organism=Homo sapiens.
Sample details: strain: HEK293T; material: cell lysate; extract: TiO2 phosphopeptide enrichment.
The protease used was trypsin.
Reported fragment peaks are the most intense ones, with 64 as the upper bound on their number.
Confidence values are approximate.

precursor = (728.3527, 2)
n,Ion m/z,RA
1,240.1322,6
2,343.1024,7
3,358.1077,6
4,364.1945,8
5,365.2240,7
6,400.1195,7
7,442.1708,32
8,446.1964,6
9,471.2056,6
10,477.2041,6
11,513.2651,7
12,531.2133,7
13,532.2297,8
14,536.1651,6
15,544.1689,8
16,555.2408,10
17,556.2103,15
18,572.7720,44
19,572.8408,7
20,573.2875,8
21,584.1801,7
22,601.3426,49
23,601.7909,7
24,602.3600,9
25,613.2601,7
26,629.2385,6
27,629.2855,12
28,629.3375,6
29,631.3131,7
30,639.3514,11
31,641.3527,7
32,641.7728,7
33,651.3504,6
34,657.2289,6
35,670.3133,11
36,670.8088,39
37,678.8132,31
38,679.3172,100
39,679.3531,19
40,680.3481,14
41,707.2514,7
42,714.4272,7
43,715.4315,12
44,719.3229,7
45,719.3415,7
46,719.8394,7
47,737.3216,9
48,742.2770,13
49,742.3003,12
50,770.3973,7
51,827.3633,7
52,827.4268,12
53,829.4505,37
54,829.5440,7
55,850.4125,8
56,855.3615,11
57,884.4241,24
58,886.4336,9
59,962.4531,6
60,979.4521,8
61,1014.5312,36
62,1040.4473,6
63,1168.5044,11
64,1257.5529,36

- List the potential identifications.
  VVY[Phospho]GGADIGQQIR
Reliability: high
Other contenders: none found

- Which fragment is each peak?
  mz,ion
442.1708,b3
556.2103,b5
601.3426,y5
629.2855,y11++
670.3133,y12-NH3++
678.8132,y12++
679.3531,precursor-H3PO4++
714.4272,y6
719.3415,precursor-H2O++
719.8394,precursor-NH3++
742.2770,b7
827.3633,a8
829.4505,y7
855.3615,b8
1014.5312,y10
1040.4473,b10
1168.5044,b11
1257.5529,y11

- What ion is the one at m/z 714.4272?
  m/z 714.4272 is y6: the last 6 residues (IGQQIR), charge 1+.

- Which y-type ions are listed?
  y5, y6, y7, y10, y11 and y12.

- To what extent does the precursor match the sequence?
  The theoretical value, m/z 728.3532, yields a relative error of -0.7 ppm.

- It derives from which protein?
  ATP-dependent RNA helicase DDX3X (DDX3X, O00571), residues 299 to 311; number of other genes with the same peptide: 1.